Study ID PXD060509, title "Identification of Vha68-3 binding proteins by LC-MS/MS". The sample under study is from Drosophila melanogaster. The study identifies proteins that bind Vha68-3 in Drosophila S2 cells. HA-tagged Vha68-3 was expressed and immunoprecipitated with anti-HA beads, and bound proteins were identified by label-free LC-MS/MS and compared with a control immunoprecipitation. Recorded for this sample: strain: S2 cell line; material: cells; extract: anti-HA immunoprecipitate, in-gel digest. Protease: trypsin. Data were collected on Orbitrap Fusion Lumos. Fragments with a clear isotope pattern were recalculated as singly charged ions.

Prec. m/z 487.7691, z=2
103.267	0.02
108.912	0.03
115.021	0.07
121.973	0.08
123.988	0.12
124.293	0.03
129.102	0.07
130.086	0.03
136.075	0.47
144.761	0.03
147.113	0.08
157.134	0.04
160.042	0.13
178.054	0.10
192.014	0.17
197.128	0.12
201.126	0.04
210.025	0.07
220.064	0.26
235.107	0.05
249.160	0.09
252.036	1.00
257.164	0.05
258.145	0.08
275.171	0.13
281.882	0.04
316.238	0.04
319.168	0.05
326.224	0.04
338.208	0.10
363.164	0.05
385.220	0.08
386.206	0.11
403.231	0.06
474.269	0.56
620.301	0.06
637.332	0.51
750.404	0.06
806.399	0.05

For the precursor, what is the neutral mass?
Result 973.524 Da; calc: (m/z − 1.00728) × 2.

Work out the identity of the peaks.
147.11 y1 +K, 275.17 y2 +Q, 403.23 y3 +Q, 474.27 y4 +A, 637.33 y5 +Y, 319.17 y5²⁺, 338.21 b3 +[Gln->pyro-Glu]-QLL, 129.10 y1-H2O, 130.09 y1-NH3, 257.16 y2-H2O, 258.15 y2-NH3, 385.22 y3-H2O, 386.21 y3-NH3, 620.30 y5-NH3, 197.13 a2, 235.11 internal YA, 363.16 internal YAQ, 136.08 Y immonium

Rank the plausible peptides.
1. [Gln->pyro-Glu]-QLLYAQQK [0.99]

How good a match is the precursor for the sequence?
Using the theoretical m/z of 487.7689, one obtains an error of +0.4 ppm.

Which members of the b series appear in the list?
b3.